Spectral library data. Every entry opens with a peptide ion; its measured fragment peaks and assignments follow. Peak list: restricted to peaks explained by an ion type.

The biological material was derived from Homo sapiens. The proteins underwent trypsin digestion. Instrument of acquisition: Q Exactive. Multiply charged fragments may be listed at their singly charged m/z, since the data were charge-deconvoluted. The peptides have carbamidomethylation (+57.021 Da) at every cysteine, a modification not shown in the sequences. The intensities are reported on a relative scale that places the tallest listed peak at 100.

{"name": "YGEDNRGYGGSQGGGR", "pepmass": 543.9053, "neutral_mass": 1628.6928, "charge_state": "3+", "masses": [101.072, 102.056, 112.088, 136.076, 145.061, 158.092, 175.119, 187.072, 193.098, 221.091, 346.183, 457.220, 561.277, 618.303, 675.318, 724.817, 895.396, 1148.521, 1165.545, 1280.574, 1409.621, 1449.610, 1466.637], "heights": [11, 6, 3, 100, 4, 5, 23, 3, 6, 8, 13, 3, 2, 4, 7, 3, 6, 5, 38, 12, 18, 7, 72], "ann": ["imm. Q", "imm. E", "imm. R-NH3", "imm. Y", "int(GS)", "y1-NH3", "y1", "int(GE)", "a2", "b2", "y4", "y5-NH3", "y6", "y7", "y8", "y15-H2O^2", "y10", "y12-NH3", "y12", "y13", "y14", "y15-NH3", "y15"]}
Confidence: 99%

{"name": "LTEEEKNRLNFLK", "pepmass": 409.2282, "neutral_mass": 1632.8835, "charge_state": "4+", "masses": [102.056, 120.081, 129.103, 130.087, 147.113, 187.145, 260.197, 531.308, 1161.671, 1272.703, 1290.717, 1401.751, 1419.760, 1520.811], "heights": [21, 87, 100, 57, 59, 10, 11, 8, 8, 24, 35, 29, 9, 10], "ann": ["imm. E", "imm. F", "y1-H2O", "y1-NH3", "y1", "a2", "y2", "int(RLNF)", "y9", "y10-H2O", "y10", "y11-H2O", "y11", "y12"]}
Confidence: 99%

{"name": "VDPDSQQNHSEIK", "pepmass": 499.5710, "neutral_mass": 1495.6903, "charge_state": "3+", "masses": [101.072, 102.055, 110.072, 129.103, 130.087, 147.113, 187.108, 215.103, 260.197, 300.119, 476.272, 613.332, 727.372, 838.409, 855.426, 1070.522, 1185.550, 1264.584, 1282.600], "heights": [14, 19, 15, 100, 25, 40, 35, 29, 27, 4, 7, 5, 8, 7, 6, 14, 15, 5, 15], "ann": ["imm. Q", "imm. E", "imm. H", "y1-H2O", "y1-NH3", "y1", "a2", "b2", "y2", "int(PDS)", "y4", "y5", "y6", "y7-NH3", "y7", "y9", "y10", "y11-H2O", "y11"]}
Confidence: 99%

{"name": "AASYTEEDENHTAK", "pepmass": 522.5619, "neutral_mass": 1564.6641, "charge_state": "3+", "masses": [101.108, 102.055, 110.072, 115.087, 129.102, 130.087, 136.076, 143.081, 147.113, 200.139, 218.150, 319.196, 463.199, 570.297, 814.371, 943.406, 1054.435], "heights": [6, 15, 36, 100, 90, 21, 51, 51, 31, 6, 7, 11, 9, 7, 12, 23, 8], "ann": ["imm. K", "imm. E", "imm. H", "a2", "y1-H2O", "y1-NH3", "imm. Y", "b2", "y1", "y2-H2O", "y2", "y3", "y8-H2O^2", "y5", "y7", "y8", "y9-H2O"]}
Confidence: 99%

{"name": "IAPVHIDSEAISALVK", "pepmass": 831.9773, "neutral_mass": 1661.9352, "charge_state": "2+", "masses": [102.056, 110.072, 129.103, 130.087, 147.113, 157.134, 185.130, 246.182, 282.181, 334.188, 518.308, 691.379, 917.533, 1032.553, 1145.638, 1215.642, 1282.701, 1478.831], "heights": [16, 69, 89, 44, 75, 23, 25, 25, 15, 34, 17, 60, 14, 80, 49, 13, 100, 41], "ann": ["imm. E", "imm. H", "y1-H2O", "y1-NH3", "y1", "a2", "b2", "y2", "b3", "int(PVH)", "b5", "y13^2", "y9", "y10", "y11", "b12-H2O", "y12", "y14"]}
Confidence: 99%

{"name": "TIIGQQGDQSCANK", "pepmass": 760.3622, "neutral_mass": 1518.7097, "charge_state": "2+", "masses": [101.071, 129.103, 130.087, 143.118, 147.113, 171.113, 186.088, 187.145, 215.139, 244.129, 248.071, 257.125, 261.156, 299.172, 301.115, 314.147, 328.224, 332.193, 385.247, 427.233, 492.225, 579.256, 689.310, 707.313, 822.340, 862.332, 879.362, 989.413, 990.394, 1007.419, 1117.469, 1175.473, 1192.501, 1288.556, 1305.588], "heights": [15, 15, 5, 4, 7, 5, 9, 100, 62, 2, 2, 2, 13, 11, 2, 3, 4, 8, 2, 2, 10, 14, 2, 10, 5, 3, 32, 6, 17, 10, 6, 5, 23, 2, 9], "ann": ["imm. Q", "y1-H2O", "y1-NH3", "int(IG-CO)", "y1", "int(IG)", "int(GQ)", "a2", "b2", "y2-NH3", "int(SC)", "int(QQ)", "y2", "int(IGQ)", "int(QGD)", "int(GQQ)", "b3", "y3", "b4", "int(IGQQ)", "y4", "y5", "y6-H2O", "y6", "y7", "y8-NH3", "y8", "y9-H2O", "y9-NH3", "y9", "y10-H2O", "y11-NH3", "y11", "y12-NH3", "y12"]}
Confidence: 99%